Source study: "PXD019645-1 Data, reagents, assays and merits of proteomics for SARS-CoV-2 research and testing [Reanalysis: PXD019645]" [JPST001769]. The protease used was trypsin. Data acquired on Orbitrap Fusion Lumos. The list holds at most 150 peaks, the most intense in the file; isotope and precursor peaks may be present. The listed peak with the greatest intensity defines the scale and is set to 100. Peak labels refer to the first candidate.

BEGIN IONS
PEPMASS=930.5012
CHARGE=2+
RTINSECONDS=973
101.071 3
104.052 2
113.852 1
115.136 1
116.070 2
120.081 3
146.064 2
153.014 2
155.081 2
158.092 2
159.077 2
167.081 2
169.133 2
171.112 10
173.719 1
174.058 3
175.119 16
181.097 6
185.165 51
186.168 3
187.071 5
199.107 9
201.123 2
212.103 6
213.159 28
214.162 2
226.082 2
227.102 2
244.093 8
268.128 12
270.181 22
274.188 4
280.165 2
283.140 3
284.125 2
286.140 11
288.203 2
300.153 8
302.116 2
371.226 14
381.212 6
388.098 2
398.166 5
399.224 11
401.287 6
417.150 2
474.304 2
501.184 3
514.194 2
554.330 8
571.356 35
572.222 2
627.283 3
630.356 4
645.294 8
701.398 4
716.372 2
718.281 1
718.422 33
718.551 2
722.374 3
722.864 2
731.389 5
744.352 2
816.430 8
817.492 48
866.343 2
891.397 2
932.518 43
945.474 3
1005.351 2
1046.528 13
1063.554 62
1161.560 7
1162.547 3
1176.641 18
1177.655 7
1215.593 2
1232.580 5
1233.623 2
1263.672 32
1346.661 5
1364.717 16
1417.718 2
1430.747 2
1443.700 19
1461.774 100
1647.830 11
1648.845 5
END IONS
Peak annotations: 175.119 y1; 274.188 y2; 474.304 y4; 571.356 y5; 718.422 y6; 817.492 y7; 932.518 y8; 1063.554 y9; 1176.641 y10; 1263.672 y11; 1364.717 y12; 1461.774 y13; 731.389 y13^2; 1647.830 y15; 213.159 b2; 270.181 b3; 399.224 b4; 158.092 y1-NH3; 554.330 y5-NH3; 701.398 y6-NH3; 1046.528 y9-NH3; 381.212 b4-H2O; 185.165 a2; 371.226 a4; 159.077 internal GE-CO; 171.112 internal IG; 181.097 internal PT-H2O; 187.071 internal GE; 199.107 internal PT; 201.123 internal SL; 227.102 internal EP; 268.128 internal PTS-H2O; 284.125 internal GEP; 286.140 internal PTS; 300.153 internal IGE; 645.294 internal PTSLMD; 104.052 imm(M); 120.081 imm(F); 186.168 a2+i; 214.162 b2+i; 1648.845 y15+i
Rank 1: VIGEPTSLMDVFPTVVR, 0.99
Theoretical neutral mass: 1858.9863 Da
Precursor mass error: +0.8 ppm
Explained intensity: 81%
Cleavages seen: 14 of 16
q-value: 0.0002
Precursor neutral mass: 1858.988 Da
Order not shown by the fragments: V1-I2, T14-V15